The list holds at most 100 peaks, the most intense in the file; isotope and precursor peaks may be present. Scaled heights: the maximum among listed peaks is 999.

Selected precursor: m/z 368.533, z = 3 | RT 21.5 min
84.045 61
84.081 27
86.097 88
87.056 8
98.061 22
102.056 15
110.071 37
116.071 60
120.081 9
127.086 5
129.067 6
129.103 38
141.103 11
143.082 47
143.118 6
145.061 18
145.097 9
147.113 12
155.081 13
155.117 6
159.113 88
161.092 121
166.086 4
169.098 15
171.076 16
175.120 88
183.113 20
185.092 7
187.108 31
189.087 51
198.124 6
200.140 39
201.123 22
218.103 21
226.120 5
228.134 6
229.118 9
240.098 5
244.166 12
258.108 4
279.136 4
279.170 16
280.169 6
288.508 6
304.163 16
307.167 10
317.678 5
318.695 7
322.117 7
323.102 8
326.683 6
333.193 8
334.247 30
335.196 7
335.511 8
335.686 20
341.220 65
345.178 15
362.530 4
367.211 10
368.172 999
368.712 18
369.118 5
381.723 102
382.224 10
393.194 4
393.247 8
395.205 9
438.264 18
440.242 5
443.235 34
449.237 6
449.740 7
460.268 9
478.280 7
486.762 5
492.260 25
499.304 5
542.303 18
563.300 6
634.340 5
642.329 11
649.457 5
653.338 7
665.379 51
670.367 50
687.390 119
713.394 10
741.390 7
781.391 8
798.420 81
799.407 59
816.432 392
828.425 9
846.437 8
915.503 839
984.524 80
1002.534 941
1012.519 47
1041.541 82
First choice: TSVEQVRER [99%]
Intensity explained: 60%
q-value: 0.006
Source protein: Inactive histone-lysine N-methyltransferase 2E (KMT2E, Q8IZD2)
Residues: 1256-1264
Species: Homo sapiens
Residues the ladder does not order: none
Labelled peaks:
mz,ion
84.05,E-H2O immonium
102.06,E immonium
159.11,SV-CO internal
161.09,a2
169.10,SV-H2O internal
171.08,b2-H2O
175.12,y1
187.11,SV internal
189.09,b2
200.14,QV-CO internal
201.12,VE-CO internal
228.13,QV internal
229.12,VE internal
240.10,EQ-H2O internal
258.11,EQ internal
280.17,y4^2
304.16,y2
335.20,y5-H2O^2
335.69,y5-NH3^2
362.53,p-H2O^3
443.24,y3-NH3
449.74,y7-NH3^2
460.27,y3
542.30,y4-NH3
670.37,y5-NH3
687.39,y5
798.42,y6-H2O
799.41,y6-NH3
816.43,y6
915.50,y7
984.52,y8-H2O
1002.53,y8

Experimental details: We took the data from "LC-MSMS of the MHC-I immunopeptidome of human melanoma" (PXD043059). This one is from Homo sapiens. Experimental condition: extract: MHC class I immunoprecipitated peptides. Undigested sample; no protease applied. MS used: orbitrap.